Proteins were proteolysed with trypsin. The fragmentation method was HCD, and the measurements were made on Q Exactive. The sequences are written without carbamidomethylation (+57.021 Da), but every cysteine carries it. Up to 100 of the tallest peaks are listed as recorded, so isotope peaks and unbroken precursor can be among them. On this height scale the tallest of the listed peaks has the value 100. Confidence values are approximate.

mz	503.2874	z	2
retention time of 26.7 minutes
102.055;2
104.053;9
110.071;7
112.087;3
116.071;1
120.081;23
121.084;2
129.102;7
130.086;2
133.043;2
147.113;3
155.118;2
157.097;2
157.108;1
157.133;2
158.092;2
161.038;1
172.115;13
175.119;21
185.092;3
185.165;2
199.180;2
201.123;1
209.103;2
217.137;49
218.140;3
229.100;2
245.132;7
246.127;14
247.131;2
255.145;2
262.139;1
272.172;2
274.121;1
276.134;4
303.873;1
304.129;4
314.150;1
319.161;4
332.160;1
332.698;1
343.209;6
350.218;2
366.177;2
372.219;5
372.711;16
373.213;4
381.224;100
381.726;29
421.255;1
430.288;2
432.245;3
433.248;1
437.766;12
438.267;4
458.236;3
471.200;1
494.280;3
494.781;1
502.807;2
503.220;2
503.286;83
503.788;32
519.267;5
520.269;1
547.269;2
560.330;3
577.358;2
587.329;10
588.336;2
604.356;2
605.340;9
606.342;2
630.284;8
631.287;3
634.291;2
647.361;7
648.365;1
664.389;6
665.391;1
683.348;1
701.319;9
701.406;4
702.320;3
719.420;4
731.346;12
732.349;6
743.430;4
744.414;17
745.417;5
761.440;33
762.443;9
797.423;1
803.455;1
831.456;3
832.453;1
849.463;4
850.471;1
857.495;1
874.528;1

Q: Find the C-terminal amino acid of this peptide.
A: That is arginine (R).

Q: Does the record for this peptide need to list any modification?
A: Modifications to report: none.

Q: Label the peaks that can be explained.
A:
y1 +R	175.12
y3 +VR	430.29
y4 +F	577.36
y5 +S	664.39
y5^2	332.70
y6 +P	761.44
y6^2	381.22
y7 +L	874.53
y7^2	437.77
b2 +ML	245.13
b7	831.46
y1-18	157.11
y1-17	158.09
y4-17	560.33
y5-17	647.36
y6-18	743.43
y6-17	744.41
y6-18^2	372.22
y6-17^2	372.71
y7-17	857.50
a2	217.14
a7	803.46
p-18^2	494.28
p^2	503.29
int PS-28	157.10
int PS	185.09
int PSF-18	314.15
int PSF	332.16
int PSFVR	587.33
imm M	104.05
imm R-17	112.09
imm F	120.08
imm F M+1	121.08
a2 M+1	218.14
y6-17^2 M+1	373.21
y6^2 M+1	381.73
y7^2 M+1	438.27
p-18^2 M+1	494.78
p^2 M+1	503.79
int PSFVR M+1	588.34
y5-17 M+1	648.37
y5 M+1	665.39
y6-17 M+1	745.42
y6 M+1	762.44
b7 M+1	832.45

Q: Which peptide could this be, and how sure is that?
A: MLPSFVRR
Confidence in the match: 99%

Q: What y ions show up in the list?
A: y1, y3, y4, y5, y6 and y7.

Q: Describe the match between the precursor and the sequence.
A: The calculated m/z is 503.2868, so the error is +1.3 ppm.

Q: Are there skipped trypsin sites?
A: Cleavage was missed after R7, for a total of 1.